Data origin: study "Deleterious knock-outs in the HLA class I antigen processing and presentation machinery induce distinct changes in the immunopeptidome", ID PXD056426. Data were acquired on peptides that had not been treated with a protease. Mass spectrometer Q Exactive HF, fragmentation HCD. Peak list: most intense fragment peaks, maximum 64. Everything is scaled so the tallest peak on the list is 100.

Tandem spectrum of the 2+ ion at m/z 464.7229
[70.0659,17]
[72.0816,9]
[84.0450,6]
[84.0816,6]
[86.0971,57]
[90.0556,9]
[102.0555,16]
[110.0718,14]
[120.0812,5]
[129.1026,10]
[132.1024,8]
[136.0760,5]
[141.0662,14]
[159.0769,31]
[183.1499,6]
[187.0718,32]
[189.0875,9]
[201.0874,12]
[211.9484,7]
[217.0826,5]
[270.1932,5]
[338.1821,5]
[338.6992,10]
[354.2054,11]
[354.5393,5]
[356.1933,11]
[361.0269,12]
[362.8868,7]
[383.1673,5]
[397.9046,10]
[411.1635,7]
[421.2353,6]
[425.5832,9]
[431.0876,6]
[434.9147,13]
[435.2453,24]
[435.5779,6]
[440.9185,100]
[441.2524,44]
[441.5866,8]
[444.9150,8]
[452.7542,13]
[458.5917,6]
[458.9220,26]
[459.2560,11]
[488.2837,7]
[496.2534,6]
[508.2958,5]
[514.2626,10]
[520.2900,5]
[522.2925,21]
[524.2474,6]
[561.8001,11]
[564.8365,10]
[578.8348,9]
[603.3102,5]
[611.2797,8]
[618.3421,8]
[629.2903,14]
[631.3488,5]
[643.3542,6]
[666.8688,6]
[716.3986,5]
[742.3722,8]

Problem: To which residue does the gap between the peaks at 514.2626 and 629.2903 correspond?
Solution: The spacing of 115.0277 matches aspartate (D), whose residue mass is 115.0269.

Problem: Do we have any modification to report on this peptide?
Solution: None to report.

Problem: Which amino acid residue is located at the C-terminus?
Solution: It is leucine or isoleucine (L/I).

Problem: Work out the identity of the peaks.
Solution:
132.1024,y1
356.1933,y3
514.2626,y5
629.2903,y6
742.3722,y7
187.0718,b2
338.1821,y3-H2O
496.2534,y5-H2O
611.2797,y6-H2O
159.0769,a2
383.1673,internal-SAHS
411.1635,internal-DSAH
84.0450,immonium E-H2O
86.0971,immonium L/I
102.0555,immonium E
110.0718,immonium H

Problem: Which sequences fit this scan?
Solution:
#1 GELDSAHSL (confidence 0.99)

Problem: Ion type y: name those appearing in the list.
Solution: y1, y3, y5, y6 and y7.

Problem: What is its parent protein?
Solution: Formin-2 (FMN2, Q9NZ56), residues 106 to 114.

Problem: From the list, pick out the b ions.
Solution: b2.

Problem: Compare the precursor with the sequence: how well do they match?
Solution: The m/z should be 464.7222 in theory, so the error is +1.6 ppm.